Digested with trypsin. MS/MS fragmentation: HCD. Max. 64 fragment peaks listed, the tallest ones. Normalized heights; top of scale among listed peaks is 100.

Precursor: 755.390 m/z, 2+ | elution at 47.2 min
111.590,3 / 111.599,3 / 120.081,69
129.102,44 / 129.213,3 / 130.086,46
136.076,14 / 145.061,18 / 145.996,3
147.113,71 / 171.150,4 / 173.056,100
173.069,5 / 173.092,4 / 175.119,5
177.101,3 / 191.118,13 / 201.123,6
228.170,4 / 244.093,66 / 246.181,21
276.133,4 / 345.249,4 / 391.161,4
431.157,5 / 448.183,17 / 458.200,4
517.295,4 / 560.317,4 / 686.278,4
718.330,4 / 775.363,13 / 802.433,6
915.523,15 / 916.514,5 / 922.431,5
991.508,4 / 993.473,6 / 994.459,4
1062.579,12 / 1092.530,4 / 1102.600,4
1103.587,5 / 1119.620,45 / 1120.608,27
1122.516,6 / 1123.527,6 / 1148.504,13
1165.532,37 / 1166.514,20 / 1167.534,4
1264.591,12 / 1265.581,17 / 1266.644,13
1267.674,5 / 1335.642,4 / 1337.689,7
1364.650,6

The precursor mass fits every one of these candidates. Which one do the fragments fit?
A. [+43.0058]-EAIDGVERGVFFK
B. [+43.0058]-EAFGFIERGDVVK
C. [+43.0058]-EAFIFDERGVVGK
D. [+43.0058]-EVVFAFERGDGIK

Choice B ([+43.0058]-EAFGFIERGDVVK). Matched b and y ions stand at 3 for A, 16 for B, 6 for C and 2 for D.

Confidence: 99%
Identified fragments: 173.056 is b(1) | 147.113 is y(1) | 120.081 is imm F | 244.093 is b(2) | 130.086 is y(1)-NH3 | 1119.620 is y(10) | 129.102 is y(1)-H2O | 1165.532 is b(10) | 246.181 is y(2) | 145.061 is a(1) | 448.183 is b(4) | 915.523 is y(8) | 1148.504 is b(10)-NH3 | 1264.591 is b(11) | 1062.579 is y(9) | 993.473 is b(8) | 802.433 is y(7) | 391.161 is b(3) | 517.295 is y(5) | 345.249 is y(3) | 276.133 is int. AFG | 458.200 is int. ERGD | 1102.600 is y(10)-NH3 | 228.170 is y(2)-H2O | 560.317 is y(10)^2